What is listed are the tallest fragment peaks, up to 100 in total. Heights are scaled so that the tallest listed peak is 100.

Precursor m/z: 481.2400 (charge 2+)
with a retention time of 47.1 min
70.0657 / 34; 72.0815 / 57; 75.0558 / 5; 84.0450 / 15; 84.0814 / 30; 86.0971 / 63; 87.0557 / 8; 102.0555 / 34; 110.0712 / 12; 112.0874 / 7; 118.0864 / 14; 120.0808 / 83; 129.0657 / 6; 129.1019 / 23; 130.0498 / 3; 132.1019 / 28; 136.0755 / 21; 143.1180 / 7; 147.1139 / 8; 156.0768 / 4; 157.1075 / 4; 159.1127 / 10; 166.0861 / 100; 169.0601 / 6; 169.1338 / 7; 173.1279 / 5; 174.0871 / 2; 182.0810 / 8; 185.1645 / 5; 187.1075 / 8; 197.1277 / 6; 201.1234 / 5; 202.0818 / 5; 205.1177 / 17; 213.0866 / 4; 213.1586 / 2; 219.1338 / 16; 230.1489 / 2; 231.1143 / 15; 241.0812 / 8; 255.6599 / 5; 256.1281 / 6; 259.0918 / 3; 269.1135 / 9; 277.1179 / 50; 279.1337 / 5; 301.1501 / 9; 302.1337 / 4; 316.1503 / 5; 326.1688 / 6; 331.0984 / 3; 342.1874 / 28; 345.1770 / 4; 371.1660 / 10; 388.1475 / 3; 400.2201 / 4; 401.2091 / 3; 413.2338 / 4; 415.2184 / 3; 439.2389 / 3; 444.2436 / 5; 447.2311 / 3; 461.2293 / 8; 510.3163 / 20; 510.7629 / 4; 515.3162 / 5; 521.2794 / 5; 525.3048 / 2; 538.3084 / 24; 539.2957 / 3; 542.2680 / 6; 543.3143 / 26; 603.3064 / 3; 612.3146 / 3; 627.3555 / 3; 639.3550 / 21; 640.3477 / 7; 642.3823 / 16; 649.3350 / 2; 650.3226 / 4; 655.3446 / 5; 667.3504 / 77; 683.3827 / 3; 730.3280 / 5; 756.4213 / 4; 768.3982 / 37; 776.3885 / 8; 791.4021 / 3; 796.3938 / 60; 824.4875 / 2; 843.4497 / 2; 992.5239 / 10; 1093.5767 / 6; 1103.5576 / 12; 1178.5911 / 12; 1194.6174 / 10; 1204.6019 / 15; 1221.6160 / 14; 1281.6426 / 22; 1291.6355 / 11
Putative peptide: GQRPVEEF, near certain, 99%
Chemical formula: C42H64N12O14
Intensity explained: 52%
Cleavages seen: 6 of 7
Protein: Citron Rho-interacting kinase (CIT, O14578)
Residues: 1486-1493
Species: Homo sapiens
Neutral mass: 960.465 Da
Assigned peaks: [(166.0861, "y1"), (120.0808, "immonium F"), (667.3504, "b6"), (796.3938, "b7"), (72.0815, "immonium V"), (277.1179, "y2-H2O"), (768.3982, "a7"), (70.0657, "immonium P"), (102.0555, "immonium E"), (342.1874, "b3"), (538.3084, "b5"), (639.3550, "a6"), (510.3163, "a5"), (84.0450, "immonium E-H2O"), (241.0812, "internal EE-H2O"), (776.3885, "y6"), (169.1338, "internal PV-CO"), (112.0874, "immonium R-NH3"), (326.1688, "internal PVE"), (197.1277, "internal PV"), (169.0601, "b2-NH3"), (521.2794, "b5-NH3"), (650.3226, "b6-NH3"), (259.0918, "internal EE"), (439.2389, "b4"), (649.3350, "b6-H2O")]
Apparently also in the isolation window: KTDVVVNSV/2 at m/z 480.77, with y1 118.0864, y2 205.1177, b2 230.1489, b3 345.1770, b4 444.2436, b5 543.3143, b6 642.3823, b7 756.4213, b8 843.4497

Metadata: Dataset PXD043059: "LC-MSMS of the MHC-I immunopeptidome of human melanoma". The sample was sourced from Homo sapiens. Recorded for this sample: extract: MHC class I immunoprecipitated peptides. These are peptides measured without any protease digest. Instrument for these spectra: orbitrap.